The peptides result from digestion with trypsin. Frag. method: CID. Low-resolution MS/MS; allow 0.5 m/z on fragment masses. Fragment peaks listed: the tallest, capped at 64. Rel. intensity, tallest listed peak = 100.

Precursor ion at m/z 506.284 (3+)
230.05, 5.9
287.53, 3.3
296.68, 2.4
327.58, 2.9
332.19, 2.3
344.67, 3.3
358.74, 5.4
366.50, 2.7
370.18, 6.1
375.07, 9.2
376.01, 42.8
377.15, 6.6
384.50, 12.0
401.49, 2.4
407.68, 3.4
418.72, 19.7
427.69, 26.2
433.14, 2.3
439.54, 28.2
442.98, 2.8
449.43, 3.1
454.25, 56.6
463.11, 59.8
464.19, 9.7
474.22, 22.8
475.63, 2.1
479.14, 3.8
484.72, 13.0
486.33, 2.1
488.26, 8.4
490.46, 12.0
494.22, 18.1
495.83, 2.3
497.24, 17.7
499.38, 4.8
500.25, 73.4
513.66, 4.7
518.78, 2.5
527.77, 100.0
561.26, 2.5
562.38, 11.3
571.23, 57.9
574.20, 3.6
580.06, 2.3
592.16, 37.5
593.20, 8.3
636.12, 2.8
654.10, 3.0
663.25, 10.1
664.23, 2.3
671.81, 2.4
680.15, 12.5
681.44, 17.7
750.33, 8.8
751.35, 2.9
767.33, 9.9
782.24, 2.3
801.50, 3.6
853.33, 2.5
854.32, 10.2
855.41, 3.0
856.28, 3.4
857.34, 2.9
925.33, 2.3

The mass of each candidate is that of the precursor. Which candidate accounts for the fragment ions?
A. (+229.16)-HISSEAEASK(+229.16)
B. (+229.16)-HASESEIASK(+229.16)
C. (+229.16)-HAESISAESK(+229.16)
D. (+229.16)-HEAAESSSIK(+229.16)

The answer is C.

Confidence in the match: very high, 99%
Fragment matches:
592.16,y_3
663.25,y_4
750.33,y_5
475.63,y_7^2
327.58,b_4^2
767.33,b_5
384.50,b_5^2
854.32,b_6
427.69,b_6^2
925.33,b_7
527.77,b_8^2
571.23,b_9^2
574.20,y_3-18
418.72,b_6-18^2
454.25,b_7-18^2
562.38,b_9-18^2
376.01,y_1 or y_5^2
463.11,y_2 or b_7^2
500.25,p-18^3
593.20,y_3 isotope
664.23,y_4 isotope
751.35,y_5 isotope
855.41,b_6 isotope